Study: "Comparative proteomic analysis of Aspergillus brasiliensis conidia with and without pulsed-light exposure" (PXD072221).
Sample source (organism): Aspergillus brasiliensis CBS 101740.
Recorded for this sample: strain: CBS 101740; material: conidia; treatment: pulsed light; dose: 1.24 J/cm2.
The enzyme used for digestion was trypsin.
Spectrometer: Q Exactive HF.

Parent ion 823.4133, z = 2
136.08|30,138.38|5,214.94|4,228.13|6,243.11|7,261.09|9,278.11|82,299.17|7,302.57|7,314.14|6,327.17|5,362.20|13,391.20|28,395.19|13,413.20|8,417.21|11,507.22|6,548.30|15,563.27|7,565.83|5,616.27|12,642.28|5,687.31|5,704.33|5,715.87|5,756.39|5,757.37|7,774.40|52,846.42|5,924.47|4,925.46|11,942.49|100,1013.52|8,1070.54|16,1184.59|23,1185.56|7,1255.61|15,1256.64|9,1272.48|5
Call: YNLANGAPAPESVTNK
Estimated confidence: 99%
Runners-up: nothing close
Formula: C71H112N20O25
Theoretical neutral mass: 1644.8107 Da
Precursor mass error: +0.8 ppm
Share of listed intensity explained: 85%
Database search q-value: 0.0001
Precursor neutral mass: 1644.812 Da
Order not shown by the fragments: Y1-N2, P8-A9, P10-E11, T14-K16
Peak identities:
y9: 942.49
b2: 278.11
y7: 774.40
imm Y: 136.08
b3: 391.20
y12: 1184.59
y11: 1070.54
y5: 548.30
y13: 1255.61
internal PAPE: 395.19
y3: 362.20
b6-NH3: 616.27
y9-NH3: 925.46
b2-NH3: 261.09
y10: 1013.52
internal PESV: 413.20
internal ANG: 243.11
internal NLA: 299.17
y7-NH3: 757.37
b12: 1185.56
internal NL: 228.13
b7: 704.33
y7-H2O: 756.39
b7-NH3: 687.31
y9-H2O: 924.47